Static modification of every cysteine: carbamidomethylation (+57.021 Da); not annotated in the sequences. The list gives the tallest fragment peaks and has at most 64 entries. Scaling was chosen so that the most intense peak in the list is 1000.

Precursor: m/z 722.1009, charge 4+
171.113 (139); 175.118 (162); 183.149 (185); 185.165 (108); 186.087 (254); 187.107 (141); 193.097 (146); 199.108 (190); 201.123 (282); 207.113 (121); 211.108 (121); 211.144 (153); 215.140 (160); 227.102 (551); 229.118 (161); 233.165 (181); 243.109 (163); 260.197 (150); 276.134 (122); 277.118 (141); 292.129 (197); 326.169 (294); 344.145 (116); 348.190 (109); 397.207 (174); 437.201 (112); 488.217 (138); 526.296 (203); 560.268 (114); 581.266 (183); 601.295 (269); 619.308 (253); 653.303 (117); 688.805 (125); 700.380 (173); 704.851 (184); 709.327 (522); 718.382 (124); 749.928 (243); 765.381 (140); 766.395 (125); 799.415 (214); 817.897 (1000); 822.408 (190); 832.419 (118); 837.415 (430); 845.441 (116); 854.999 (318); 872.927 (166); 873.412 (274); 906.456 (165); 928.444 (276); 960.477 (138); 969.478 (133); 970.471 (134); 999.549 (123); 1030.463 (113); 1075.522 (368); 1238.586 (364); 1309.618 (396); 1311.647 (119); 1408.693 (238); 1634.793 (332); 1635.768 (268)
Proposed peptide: AGFETLVNAGYQPEVAYFECLHELK, 0.99
Modifications: only the fixed ones | Monoisotopic mass: 2884.3742 Da | Precursor error: +0.1 ppm | Backbone bonds with an ion: 13 of 24 | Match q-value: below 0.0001 | From protein: Ketol-acid reductoisomerase (NADP(+)) (ilvC, O67289) | Residues: 209-233 | Species: Aquifex aeolicus
Fragment assignments:
260.20: y2 +LK
526.30: y4 +HE
799.42: y6 +CL
1075.52: y8 +FE
1238.59: y9 +Y
1309.62: y10 +A
1408.69: y11 +V
704.85: y11++
1634.79: y13 +PE
817.90: y13++
276.13: b3 +AGF
619.31: b6 +ETL
718.38: b7 +V
832.42: b8 +N
960.48: b10 +AG
872.93: y14-H2O++
873.41: y14-NH3++
488.22: b5-H2O
601.30: b6-H2O
171.11: internal-VA
186.09: internal-NA
199.11: internal-PE-CO
201.12: internal-EV-CO
211.11: internal-EV-H2O
215.14: internal-TL
227.10: internal-PE
229.12: internal-EV
243.11: internal-NAG
277.12: internal-FE
292.13: internal-YQ
326.17: internal-PEV
397.21: internal-PEVA
560.27: internal-PEVAY
Likely also present: ACEDTELPLYFIGAGAYDR [z=3] - y1 175.12, y5 581.27, y7 709.33, y8 822.41, y9 969.48

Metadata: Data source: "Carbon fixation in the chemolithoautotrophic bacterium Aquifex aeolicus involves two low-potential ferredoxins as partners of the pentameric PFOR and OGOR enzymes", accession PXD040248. The sample derives from Aquifex aeolicus. Conditions of this sample: strain: VF5; material: cells; medium: SME mineral medium with H2/CO2 and thiosulfate; time: late exponential phase; extract: soluble fraction. Proteins were cut into peptides with trypsin. Which instrument and fragmentation? Q Exactive and HCD.